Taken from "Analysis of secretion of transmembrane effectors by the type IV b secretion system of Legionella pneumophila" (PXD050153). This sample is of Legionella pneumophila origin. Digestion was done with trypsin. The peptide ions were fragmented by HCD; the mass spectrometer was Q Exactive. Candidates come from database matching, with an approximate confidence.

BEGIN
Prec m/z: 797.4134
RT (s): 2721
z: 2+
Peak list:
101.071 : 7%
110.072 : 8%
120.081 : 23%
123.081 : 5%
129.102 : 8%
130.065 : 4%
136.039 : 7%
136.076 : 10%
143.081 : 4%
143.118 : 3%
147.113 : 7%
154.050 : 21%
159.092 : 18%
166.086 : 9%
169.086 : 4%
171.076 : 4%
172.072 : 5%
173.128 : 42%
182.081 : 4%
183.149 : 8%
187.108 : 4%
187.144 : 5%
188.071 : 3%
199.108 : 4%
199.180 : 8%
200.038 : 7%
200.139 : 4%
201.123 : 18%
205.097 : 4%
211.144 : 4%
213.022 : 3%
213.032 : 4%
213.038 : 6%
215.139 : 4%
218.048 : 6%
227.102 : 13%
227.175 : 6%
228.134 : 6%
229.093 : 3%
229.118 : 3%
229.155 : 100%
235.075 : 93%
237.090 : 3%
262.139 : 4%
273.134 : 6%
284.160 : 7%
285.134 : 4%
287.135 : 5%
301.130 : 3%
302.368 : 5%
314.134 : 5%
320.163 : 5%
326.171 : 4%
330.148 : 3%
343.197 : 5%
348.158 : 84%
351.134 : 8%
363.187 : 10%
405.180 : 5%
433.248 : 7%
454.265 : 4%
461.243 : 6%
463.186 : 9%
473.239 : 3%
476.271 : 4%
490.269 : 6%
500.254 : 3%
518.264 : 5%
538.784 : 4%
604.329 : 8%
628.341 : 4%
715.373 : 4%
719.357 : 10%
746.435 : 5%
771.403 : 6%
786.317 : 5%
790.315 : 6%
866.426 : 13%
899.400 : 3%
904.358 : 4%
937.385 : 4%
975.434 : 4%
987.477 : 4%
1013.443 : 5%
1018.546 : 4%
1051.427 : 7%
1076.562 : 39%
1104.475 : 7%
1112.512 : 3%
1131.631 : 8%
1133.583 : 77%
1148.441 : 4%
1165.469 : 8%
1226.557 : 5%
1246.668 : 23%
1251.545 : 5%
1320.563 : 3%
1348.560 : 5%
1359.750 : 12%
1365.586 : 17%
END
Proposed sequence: SM[Oxidation]LLGPIFDQITDK
Confidence: 99%
Mods: oxidation on M2 | Molecular formula: C71H116N16O23S | Calculated monoisotopic mass: 1592.8120 Da | Explained intensity: 50% | Bond coverage: 11 of 13 | Neutral mass: 1592.812 Da | Cleavage: one end was not made by the enzyme | Order taken from the database: S1-M2, P6-I7
Ions assigned: {"235.075": "b2", "348.158": "b3", "1133.583": "y10", "1076.562": "y9", "120.081": "immonium F", "1246.668": "y11", "866.426": "y7", "1359.750": "y12", "363.187": "y3", "719.357": "y6", "604.329": "y5", "183.149": "int PI-CO", "129.102": "y1-H2O", "199.180": "int LL-CO", "433.248": "a4", "284.160": "b3-CH4SO", "101.071": "immonium Q", "147.113": "y1", "227.175": "int LL", "461.243": "b4", "490.269": "a5", "343.197": "int QIT", "187.144": "int IT-CO", "320.163": "a3", "518.264": "b5", "454.265": "b5-CH4SO", "171.076": "b2-CH4SO", "211.144": "int PI", "215.139": "int IT", "476.271": "y4", "538.784": "y9^2", "262.139": "y2", "500.254": "b5-H2O", "473.239": "int PIFD", "330.148": "b3-H2O"}